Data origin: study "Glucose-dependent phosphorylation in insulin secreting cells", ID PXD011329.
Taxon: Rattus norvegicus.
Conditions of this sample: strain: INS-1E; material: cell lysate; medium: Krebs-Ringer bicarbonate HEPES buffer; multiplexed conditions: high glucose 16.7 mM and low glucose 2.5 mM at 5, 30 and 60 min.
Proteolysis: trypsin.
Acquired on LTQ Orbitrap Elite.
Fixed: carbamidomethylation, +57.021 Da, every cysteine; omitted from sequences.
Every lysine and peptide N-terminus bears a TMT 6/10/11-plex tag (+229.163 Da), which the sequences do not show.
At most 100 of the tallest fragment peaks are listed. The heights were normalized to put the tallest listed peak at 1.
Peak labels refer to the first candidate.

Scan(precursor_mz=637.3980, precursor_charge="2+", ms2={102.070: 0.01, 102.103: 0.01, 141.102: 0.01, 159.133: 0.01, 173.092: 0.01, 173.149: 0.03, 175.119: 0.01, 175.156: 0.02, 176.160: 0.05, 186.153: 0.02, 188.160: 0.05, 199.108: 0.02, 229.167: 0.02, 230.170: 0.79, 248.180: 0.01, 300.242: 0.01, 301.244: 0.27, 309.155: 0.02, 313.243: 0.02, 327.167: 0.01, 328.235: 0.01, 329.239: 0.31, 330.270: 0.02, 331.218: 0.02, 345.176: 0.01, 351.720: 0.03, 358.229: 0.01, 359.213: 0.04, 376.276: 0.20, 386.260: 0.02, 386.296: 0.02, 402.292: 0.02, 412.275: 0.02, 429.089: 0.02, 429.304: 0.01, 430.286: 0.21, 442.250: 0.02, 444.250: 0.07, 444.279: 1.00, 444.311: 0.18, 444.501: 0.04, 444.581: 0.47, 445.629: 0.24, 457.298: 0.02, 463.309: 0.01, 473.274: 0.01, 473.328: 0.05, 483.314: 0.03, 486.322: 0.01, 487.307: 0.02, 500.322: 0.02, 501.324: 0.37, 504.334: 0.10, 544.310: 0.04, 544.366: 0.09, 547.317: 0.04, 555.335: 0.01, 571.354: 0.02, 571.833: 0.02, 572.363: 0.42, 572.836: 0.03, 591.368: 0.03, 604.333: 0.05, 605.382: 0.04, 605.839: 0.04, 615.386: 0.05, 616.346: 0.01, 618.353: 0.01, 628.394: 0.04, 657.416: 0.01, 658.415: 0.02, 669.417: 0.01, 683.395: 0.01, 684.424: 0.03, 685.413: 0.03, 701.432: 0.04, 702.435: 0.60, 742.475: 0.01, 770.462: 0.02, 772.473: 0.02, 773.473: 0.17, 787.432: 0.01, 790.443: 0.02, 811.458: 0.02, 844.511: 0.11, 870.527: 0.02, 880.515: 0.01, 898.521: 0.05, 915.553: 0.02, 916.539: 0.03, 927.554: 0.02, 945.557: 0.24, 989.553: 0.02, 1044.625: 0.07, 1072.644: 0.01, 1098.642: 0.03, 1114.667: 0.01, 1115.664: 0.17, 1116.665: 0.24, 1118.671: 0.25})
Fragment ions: 376.276 -> y1 +K, 504.334 -> y2 +Q, 605.382 -> y3 +T, 702.435 -> y4 +P, 351.720 -> y4^2, 773.473 -> y5 +A, 844.511 -> y6 +A, 945.557 -> y7 +T, 329.239 -> b1 +V, 430.286 -> b2 +T, 501.324 -> b3 +A, 572.363 -> b4 +A, 669.417 -> b5 +P, 770.462 -> b6 +T, 898.521 -> b7 +Q, 486.322 -> y2-H2O, 487.307 -> y2-NH3, 684.424 -> y4-H2O, 685.413 -> y4-NH3, 927.554 -> y7-H2O, 412.275 -> b2-H2O, 483.314 -> b3-H2O, 880.515 -> b7-H2O, 301.244 -> a1, 402.292 -> a2, 473.328 -> a3, 544.366 -> a4, 870.527 -> a7, 628.394 -> parent-H2O^2, 173.092 -> TA internal, 199.108 -> PT internal, 309.155 -> PTQ-H2O internal, 327.167 -> PTQ internal, 230.170 -> cleaved tag
First choice: VTAAPTQK
Certainty: near certain
Modifications: only the fixed ones | Formula: C51[13C]8H102N12[15N]2O16 | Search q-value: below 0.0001 | Source protein: Nucleolar and coiled-body phosphoprotein 1 (Nolc1, P41777) | Protein positions: 266-273 | Species: Rattus norvegicus